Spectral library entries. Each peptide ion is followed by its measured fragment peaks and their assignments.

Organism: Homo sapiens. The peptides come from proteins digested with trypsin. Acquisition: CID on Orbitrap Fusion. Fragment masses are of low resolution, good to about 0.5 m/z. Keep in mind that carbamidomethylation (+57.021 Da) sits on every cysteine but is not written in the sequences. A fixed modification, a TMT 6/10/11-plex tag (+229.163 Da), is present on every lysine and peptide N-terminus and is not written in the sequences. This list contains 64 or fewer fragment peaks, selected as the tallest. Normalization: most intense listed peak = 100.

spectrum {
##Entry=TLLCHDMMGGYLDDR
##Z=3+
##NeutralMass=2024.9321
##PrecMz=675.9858
ProductMz	Relative intensity %	ion
290.25	17	y2
376.38	9
409.36	12
413.85	7
422.80	6
423.61	9
427.73	6	b5^2
485.70	100	b6^2
505.42	9
518.48	8
525.28	9
536.78	8
551.14	61	b7^2
557.38	10	b3
570.09	5
590.96	15
598.42	7
602.28	5
616.69	30	b8^2
620.40	7
626.32	5
641.23	23
644.82	18	b9^2
646.09	14
649.79	11
655.09	37	y11^2
658.39	8
659.29	5
660.26	7
661.59	12
663.44	11
664.68	11
667.50	10
691.35	6
709.11	7
717.35	15	b4
718.48	7	b4 M+1
720.76	14
738.34	7	y6
741.18	11
755.54	8
761.46	9
795.20	32	y7
796.44	19
801.08	34
824.62	6
848.26	22	y14^2
849.46	16
857.57	13
860.15	8
862.39	5
869.40	68	b13^2
899.05	6
908.01	15
926.27	25	y8
927.21	15	y8 M+1
928.96	29
932.25	5
935.06	9
936.44	5
1057.11	10
1058.03	8
1172.18	6
1173.16	6
}
Reliability: secure, 99%